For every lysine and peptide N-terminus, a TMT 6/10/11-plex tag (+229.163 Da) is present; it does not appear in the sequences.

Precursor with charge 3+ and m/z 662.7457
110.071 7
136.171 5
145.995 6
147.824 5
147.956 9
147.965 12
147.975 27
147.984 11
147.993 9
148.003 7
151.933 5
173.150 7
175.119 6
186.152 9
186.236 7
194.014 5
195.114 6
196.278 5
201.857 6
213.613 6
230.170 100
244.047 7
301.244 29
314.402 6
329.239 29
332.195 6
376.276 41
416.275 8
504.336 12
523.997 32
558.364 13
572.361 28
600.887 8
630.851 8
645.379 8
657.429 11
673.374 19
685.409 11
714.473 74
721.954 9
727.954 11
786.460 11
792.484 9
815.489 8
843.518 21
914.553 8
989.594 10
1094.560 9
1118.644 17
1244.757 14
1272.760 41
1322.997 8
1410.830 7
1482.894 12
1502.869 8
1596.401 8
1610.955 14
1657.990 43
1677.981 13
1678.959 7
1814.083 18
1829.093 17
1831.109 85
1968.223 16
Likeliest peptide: VSQELKEPLQK (99%)
Share of listed intensity explained: 53%
Protein: BCL2 like 13 (BCL2L13, A0A8P0SK92)
Residues: 104-114
Protein's organism: Canis lupus
Order not fixed by the main ion series: none
Ions assigned: [(230.170, "tag ion"), (301.244, "a_1+"), (329.239, "b_1+"), (376.276, "y_1+"), (416.275, "b_2+"), (504.336, "y_2+"), (572.361, "b_6++"), (600.887, "y_6++"), (645.379, "a_4+"), (657.429, "y_7++"), (673.374, "b_4+"), (685.409, "b_8++"), (714.473, "y_4+"), (721.954, "y_8++"), (786.460, "b_5+"), (843.518, "y_5+"), (1244.757, "a_7+"), (1272.760, "b_7+"), (1482.894, "b_9+"), (1610.955, "b_10+"), (1657.990, "y_10+")]

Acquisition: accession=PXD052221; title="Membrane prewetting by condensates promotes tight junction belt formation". Taxonomy: Canis lupus familiaris. The sample: strain: MDCK-II. Proteins were proteolysed with trypsin. Instrument | Orbitrap Fusion Lumos.